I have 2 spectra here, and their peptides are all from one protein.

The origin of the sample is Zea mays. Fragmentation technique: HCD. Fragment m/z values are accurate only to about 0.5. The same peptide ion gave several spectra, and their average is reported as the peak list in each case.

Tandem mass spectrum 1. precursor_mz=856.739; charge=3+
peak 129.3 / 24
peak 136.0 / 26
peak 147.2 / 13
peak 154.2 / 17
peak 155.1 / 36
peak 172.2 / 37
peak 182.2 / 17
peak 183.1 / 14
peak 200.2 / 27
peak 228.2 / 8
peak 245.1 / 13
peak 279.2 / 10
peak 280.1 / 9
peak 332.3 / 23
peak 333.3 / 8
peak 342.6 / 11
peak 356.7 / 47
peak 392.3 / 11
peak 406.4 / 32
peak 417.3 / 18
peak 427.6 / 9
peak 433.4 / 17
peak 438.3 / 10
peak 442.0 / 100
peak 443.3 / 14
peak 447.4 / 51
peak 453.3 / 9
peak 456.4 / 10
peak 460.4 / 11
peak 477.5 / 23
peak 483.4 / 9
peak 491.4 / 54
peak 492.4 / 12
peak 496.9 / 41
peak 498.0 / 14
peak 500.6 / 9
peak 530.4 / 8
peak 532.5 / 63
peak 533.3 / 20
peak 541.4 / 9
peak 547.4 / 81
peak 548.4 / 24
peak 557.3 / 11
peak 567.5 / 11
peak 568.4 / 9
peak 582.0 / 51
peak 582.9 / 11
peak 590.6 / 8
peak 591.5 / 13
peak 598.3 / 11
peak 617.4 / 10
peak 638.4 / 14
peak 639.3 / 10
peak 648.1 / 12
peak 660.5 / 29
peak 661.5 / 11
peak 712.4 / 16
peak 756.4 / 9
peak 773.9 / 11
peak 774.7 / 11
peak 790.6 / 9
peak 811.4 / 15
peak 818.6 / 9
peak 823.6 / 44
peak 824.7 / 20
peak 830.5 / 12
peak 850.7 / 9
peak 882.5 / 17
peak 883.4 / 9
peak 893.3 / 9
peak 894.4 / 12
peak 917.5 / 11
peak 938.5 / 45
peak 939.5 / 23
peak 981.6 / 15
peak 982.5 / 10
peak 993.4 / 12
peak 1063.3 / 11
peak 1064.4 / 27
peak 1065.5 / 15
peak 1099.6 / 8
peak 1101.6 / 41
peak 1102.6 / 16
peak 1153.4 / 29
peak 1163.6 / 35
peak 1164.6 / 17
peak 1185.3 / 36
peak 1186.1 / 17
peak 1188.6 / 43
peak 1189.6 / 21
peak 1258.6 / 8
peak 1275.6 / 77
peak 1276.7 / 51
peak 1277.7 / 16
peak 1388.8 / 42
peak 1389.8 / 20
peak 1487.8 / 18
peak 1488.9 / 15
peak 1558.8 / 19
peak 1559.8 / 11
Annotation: y1 (147.2), y3 (332.3), y4 (460.4), y5 (547.4), y6 (660.5), y7 (823.6), y8 (938.5), y9 (1101.6), y10 (1188.6), y11 (1275.6), y12 (1388.8), y13 (1487.8), y14 (1558.8), y20++ (1063.3), y22++ (1185.3), b2 (200.2), b9++ (456.4), b11++ (541.4), y4-NH3 (443.3), y5-NH3 (530.4), y11-NH3 (1258.6), b2-H2O (182.2), b3-H2O (279.2), b6-H2O (598.3), b8-H2O (756.4), b9-NH3 (894.4), b12-H2O++ (582.0), a2 (172.2), y11++ or b13-H2O++ (638.4), y5 M+1 (548.4), y6 M+1 (661.5), y7 M+1 (824.7), y8 M+1 (939.5), y9 M+1 (1102.6), y10 M+1 (1189.6), y11 M+1 (1276.7), y12 M+1 (1389.8), y13 M+1 (1488.9), y14 M+1 (1559.8)
ID: QAPM[Oxidation]GDGTHVAVLSSYDYISQGQK, confident

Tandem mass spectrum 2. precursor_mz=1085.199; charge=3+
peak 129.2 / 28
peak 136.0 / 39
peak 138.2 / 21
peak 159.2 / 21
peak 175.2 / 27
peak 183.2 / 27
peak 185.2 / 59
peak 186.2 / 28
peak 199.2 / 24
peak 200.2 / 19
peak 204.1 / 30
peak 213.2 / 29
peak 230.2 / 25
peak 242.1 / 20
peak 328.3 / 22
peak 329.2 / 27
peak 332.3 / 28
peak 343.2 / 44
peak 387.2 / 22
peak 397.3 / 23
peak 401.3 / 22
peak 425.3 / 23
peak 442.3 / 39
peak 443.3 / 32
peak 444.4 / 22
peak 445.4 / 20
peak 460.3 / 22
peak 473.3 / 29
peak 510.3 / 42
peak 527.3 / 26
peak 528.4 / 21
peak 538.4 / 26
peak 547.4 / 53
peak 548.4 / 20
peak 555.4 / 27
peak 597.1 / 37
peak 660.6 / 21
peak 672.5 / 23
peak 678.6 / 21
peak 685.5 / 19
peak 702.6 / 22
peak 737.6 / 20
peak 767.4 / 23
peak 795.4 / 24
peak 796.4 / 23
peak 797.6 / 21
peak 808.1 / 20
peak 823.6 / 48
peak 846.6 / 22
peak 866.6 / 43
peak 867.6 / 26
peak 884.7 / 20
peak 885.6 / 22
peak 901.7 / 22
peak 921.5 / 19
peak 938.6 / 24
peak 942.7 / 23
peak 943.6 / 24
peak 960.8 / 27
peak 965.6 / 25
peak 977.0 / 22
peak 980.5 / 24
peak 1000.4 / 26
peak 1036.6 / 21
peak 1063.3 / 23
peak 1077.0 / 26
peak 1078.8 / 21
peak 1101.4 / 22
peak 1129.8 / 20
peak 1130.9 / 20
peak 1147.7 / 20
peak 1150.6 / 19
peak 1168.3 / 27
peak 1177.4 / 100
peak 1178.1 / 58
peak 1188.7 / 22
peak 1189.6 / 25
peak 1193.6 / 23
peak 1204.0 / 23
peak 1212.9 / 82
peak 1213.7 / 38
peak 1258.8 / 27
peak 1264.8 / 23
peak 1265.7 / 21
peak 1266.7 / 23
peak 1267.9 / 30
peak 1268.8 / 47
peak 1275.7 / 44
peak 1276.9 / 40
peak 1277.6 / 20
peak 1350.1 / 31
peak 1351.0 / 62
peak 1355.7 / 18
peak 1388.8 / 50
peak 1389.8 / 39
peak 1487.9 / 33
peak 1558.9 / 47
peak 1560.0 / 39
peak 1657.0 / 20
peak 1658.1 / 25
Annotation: y3 (332.3), y4 (460.3), y5 (547.4), y6 (660.6), y7 (823.6), y8 (938.6), y10 (1188.7), y11 (1275.7), y12 (1388.8), y13 (1487.9), y14 (1558.9), y15 (1658.1), y20++ (1063.3), y22++ (1177.4), y23++ (1212.9), y25++ (1350.1), b2 (213.2), b3 (328.3), b4 (442.3), b5 (555.4), b6 (702.6), b8 (901.7), y1-H2O (129.2), y22-H2O++ (1168.3), y24-H2O++ (1267.9), b5-NH3 (538.4), b6-NH3 (685.5), a2 (185.2), imm Y (136.0), y5 M+1 (548.4), y12 M+1 (1389.8), y14 M+1 (1560.0)
ID: LVDNLFQAPMGDGTHVAVLSSYDYISQGQK, confident

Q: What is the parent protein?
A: Ribulose bisphosphate carboxylase/oxygenase activase, chloroplastic (RCA1, Q9ZT00).

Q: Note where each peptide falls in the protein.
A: LVDNLFQAPMGDGTHVAVLSSYDYISQGQK (87-116), QAPMGDGTHVAVLSSYDYISQGQK (93-116).

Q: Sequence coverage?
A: The protein has 433 residues and they cover 30 of them (7%).